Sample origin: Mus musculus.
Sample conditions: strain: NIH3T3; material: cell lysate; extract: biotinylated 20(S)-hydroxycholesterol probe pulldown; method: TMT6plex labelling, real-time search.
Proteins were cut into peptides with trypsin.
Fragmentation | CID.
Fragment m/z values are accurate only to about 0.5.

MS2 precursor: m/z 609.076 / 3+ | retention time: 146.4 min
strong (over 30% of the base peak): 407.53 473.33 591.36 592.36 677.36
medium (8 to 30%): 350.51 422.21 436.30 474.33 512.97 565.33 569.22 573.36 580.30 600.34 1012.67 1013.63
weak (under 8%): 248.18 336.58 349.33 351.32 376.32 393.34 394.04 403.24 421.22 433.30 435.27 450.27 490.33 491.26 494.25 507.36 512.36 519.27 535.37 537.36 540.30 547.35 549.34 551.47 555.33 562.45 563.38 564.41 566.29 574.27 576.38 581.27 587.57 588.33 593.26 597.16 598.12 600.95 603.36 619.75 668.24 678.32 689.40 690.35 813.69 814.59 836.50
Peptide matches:
1. [TMT6plex]-K[TMT6plex]IIPLLTDPK[TMT6plex] [secure]
Calculated monoisotopic mass: 1824.2057 Da
Matched intensity: 35%
Backbone bonds with an ion: 8 of 9
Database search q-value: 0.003
Protein's organism: Mus musculus
Neutral mass: 1824.206 Da
Cleavage: one end was not made by the enzyme
Annotated peaks: {"y(1)+": 376.32, "y(2)+": 473.33, "y(3)+": 588.33, "y(4)+": 689.40, "y(7)+": 1012.67, "y(8)++": 563.38, "b(1)+": 587.57, "b(3)+": 813.69, "b(3)++": 407.53, "b(5)++": 512.36, "b(6)++": 569.22, "b(8)++": 677.36, "y(2)+ isotope": 474.33}